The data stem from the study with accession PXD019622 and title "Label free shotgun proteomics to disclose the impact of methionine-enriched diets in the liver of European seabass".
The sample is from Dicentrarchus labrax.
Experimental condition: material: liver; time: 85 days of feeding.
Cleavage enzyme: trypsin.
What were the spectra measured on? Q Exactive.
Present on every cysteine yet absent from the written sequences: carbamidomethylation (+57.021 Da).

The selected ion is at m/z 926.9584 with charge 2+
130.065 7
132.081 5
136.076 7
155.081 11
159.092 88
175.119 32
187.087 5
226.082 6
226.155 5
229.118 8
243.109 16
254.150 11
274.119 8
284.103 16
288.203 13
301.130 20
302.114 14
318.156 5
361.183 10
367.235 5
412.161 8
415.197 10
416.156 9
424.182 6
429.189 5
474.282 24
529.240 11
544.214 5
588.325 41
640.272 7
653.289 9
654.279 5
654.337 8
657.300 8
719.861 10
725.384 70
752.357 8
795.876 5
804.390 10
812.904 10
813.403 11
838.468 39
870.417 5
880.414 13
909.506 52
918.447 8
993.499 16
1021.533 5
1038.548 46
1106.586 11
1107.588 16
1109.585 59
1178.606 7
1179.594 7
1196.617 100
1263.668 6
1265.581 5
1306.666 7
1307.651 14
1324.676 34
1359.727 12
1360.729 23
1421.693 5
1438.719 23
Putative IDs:
- IDWNQSAEALHNWIR (almost certain, 99%)
Mods: none; Share of listed intensity explained: 77%; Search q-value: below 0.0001; From protein: formyltetrahydrofolate dehydrogenase (aldh1l1, A0A8C4HCS5); Protein positions: 254-268; Neutral mass: 1851.902 Da
Peak assignments:
ion	m/z
y1	175.119
y2	288.203
y3	474.282
y4	588.325
y5	725.384
y6	838.468
y7	909.506
y8	1038.548
y9	1109.585
y10	1196.617
y11	1324.676
y12	1438.719
y12++	719.861
y13++	812.904
y14++	870.417
b2	229.118
b3	415.197
b4	529.240
b5	657.300
b11	1265.581
y10-H2O	1178.606
y10-NH3	1179.594
y11-H2O	1306.666
y11-NH3	1307.651
y12-NH3	1421.693
y13-NH3++	804.390
b5-NH3	640.272
precursor-NH3++	918.447
int NQ	243.109
int DW-CO	274.119
int WN	301.130
int DW	302.114
int DWN	416.156
int WNQ	429.189
int DWNQ	544.214
Imm-W	159.092
y13++ isotope	813.403